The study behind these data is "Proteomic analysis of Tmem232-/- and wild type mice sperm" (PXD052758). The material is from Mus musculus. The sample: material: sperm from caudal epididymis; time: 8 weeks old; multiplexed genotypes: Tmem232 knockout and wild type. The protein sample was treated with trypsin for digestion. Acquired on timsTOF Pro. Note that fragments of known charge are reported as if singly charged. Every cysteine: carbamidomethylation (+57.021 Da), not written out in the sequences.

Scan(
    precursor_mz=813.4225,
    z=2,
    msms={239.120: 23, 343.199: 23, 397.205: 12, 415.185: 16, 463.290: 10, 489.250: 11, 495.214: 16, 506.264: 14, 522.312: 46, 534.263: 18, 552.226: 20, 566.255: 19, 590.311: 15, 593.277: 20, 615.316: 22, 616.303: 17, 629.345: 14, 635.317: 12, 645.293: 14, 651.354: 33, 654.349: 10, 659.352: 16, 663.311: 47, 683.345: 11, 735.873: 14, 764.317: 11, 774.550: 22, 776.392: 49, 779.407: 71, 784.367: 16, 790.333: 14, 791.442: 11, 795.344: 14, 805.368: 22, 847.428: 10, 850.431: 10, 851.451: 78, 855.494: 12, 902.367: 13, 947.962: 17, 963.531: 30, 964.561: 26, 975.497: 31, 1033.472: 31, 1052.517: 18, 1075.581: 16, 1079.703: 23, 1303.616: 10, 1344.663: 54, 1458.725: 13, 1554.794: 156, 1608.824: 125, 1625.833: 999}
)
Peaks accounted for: 522.312 is y4; 651.354 is y5; 779.407 is y6; 963.531 is y8; 615.316 is y10^2+; 1344.663 is y11; 1554.794 is y13; 397.205 is b4; 534.263 is b5; 663.311 is b6; 776.392 is b7; 847.428 is b8; 975.497 is b9; 645.293 is b6-18; 1625.833 is parent; 495.214 is int LDHE
Plausible peptides:
#1 APLDHELAQEPHLR	99%
PTMs: none | Molecular formula: C71H112N22O22 | Calculated monoisotopic mass: 1624.8322 Da | Mass error: -1.0 ppm | Share of listed intensity explained: 68% | Cleavages seen: 9 of 13 | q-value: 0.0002 | Source protein: Chloride intracellular channel protein 3 (Clic3, Q9D7P7) | Residues: 145-158 | Taxon: Mus musculus | Order not shown by the fragments: P2-L3, P11-R14